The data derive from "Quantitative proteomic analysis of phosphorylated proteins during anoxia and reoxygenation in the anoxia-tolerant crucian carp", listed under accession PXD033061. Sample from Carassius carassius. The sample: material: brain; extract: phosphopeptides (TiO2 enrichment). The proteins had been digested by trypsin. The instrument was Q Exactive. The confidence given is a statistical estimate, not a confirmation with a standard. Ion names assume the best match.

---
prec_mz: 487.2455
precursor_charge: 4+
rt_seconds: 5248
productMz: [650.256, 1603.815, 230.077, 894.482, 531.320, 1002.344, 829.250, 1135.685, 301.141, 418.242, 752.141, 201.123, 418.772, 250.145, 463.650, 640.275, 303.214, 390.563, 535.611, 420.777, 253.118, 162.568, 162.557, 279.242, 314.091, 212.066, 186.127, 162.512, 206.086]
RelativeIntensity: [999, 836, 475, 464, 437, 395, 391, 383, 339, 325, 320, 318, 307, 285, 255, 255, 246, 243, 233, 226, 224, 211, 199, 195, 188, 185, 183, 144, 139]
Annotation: b2-18 = 212.066, b2 = 230.077, y2 = 303.214, y3 = 418.242, y4 = 531.320, y7 = 894.482, y13 = 1603.815
ID: DNLSKLEHDFSELDRK
Conf.: high, 90%
Competing matches: none close
Formula: C83H132N24O30; Matched intensity: 32%; Neutral mass: 1944.953 Da